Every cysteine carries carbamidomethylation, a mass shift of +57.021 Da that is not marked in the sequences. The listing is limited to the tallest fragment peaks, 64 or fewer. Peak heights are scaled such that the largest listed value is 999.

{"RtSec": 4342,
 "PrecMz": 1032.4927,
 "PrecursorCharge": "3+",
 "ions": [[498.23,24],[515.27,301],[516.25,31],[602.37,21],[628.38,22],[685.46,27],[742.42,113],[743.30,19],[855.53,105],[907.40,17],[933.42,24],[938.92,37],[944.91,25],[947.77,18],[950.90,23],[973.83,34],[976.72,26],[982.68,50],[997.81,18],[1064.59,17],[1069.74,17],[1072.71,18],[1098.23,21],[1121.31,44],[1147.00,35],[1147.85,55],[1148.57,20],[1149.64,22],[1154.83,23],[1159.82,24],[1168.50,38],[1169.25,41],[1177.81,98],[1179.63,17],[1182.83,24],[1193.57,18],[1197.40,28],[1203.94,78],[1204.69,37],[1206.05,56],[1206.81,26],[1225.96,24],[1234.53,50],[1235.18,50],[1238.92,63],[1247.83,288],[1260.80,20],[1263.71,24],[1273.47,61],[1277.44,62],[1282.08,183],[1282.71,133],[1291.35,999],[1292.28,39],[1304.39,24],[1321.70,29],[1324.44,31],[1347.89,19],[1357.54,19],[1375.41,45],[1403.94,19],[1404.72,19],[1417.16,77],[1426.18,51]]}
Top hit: RTPFTASGES(+27.99)EILDLEGDMYLGGLPENR (confidence 15%) / (+27.99)-RTPFTASGESEILDLEGDMYLGGLPENR (confidence 10%) / RT(+27.99)PFTASGESEILDLEGDMYLGGLPENR (confidence 5%)
Neutral mass: 3094.456 Da
Ions assigned (first sequence):
m/z 515.27: y4
m/z 628.38: y5
m/z 685.46: y6
m/z 742.42: y7
m/z 855.53: y8
m/z 1149.64: y10
m/z 1321.70: y12
m/z 1177.81: b21(2+)
m/z 1206.05: b22(2+)
m/z 1291.35: b24(2+)
m/z 498.23: y4-17
m/z 1282.08: b24-18(2+)
m/z 516.25: y4 M+1
m/z 743.30: y7 M+1

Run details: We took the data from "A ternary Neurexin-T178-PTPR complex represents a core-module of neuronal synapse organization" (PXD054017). Species in the dataset: Mus musculus and Rattus norvegicus. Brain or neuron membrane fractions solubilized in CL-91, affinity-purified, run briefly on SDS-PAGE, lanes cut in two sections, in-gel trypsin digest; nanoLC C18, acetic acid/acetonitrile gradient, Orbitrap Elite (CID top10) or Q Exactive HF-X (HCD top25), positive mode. The sample was digested using trypsin. Fragment masses are of low resolution, good to about 0.5 m/z.